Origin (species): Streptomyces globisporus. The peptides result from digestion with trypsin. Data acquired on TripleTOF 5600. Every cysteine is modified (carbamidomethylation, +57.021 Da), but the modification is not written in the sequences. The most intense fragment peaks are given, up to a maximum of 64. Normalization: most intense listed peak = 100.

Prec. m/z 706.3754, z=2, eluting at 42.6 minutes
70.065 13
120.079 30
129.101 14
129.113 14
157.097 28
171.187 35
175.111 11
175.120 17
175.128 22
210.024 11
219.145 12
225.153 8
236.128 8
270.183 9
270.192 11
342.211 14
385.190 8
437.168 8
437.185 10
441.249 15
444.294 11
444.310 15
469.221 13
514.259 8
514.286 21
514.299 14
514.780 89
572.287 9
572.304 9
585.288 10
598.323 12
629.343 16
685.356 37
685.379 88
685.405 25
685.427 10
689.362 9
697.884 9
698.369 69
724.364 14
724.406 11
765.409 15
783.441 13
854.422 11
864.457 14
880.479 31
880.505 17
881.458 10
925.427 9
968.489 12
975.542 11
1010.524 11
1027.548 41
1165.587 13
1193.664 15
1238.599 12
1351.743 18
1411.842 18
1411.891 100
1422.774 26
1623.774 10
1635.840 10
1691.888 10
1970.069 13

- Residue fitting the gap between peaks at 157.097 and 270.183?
  Gap 113.086: leucine or isoleucine (L/I), residue mass 113.084.

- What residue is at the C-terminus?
  Arginine, symbol R.

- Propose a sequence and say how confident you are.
  [+43.0058]-ILDFPHSDLRR
Confidence: fairly confident, 90%
Other candidates: -

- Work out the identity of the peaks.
  1027.548 -> y_8, 880.479 -> y_7, 120.079 -> immonium F, 157.097 -> b_1, 175.120 -> y_1, 629.343 -> y_5-NH3, 444.310 -> y_3, 765.409 -> y_6-H2O, 129.101 -> a_1, 129.113 -> immonium R, 469.221 -> int FPHS, 70.065 -> immonium P, 1010.524 -> y_8-NH3, 270.183 -> b_2

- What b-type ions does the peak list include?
  b1 and b2.